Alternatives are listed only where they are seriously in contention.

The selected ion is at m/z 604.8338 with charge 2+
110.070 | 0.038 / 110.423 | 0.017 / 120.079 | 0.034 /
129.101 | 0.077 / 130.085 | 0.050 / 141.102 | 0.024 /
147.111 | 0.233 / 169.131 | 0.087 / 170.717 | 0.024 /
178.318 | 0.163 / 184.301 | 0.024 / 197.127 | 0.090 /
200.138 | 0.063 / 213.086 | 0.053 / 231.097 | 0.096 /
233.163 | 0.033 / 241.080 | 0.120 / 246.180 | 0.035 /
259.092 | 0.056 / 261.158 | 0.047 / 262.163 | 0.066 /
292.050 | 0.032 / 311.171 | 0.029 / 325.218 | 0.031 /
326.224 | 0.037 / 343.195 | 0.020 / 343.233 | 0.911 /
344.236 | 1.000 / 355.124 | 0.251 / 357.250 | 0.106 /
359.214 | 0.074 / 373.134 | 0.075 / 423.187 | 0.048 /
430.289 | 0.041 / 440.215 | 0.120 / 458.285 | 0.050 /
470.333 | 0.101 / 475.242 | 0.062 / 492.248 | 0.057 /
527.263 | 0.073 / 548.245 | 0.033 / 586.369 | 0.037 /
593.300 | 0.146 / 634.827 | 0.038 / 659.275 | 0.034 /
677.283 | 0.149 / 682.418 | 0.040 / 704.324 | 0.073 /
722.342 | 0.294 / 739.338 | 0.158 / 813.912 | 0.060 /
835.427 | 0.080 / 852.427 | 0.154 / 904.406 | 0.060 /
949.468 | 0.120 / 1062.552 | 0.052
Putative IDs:
1. PTGRDPDLPLK (prob. 99%)
Mods: none; Elemental formula: C53H89N15O17; Monoisotopic mass: 1207.6561 Da; Precursor error: -2.5 ppm; Intensity explained: 20%; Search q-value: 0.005; Order not fixed by the main ion series: P1-D5, P6-D7
Labelled peaks:
* 147.111 = y1
* 357.250 = y3
* 470.333 = y4
* 682.418 = y6
* 527.263 = b5
* 739.338 = b7
* 852.427 = b8
* 949.468 = b9
* 475.242 = b9++
* 1062.552 = b10
* 129.101 = y1-H2O
* 130.085 = y1-NH3

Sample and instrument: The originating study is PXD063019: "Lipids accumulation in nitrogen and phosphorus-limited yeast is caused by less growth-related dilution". Species listed for the study: Yarrowia lipolytica and Rhodotorula toruloides. The sample: strain: IFO0880; material: cells; method: label-free data-dependent acquisition, Orbitrap Fusion Lumos. Cleaved with trypsin. Precursors were fragmented using HCD.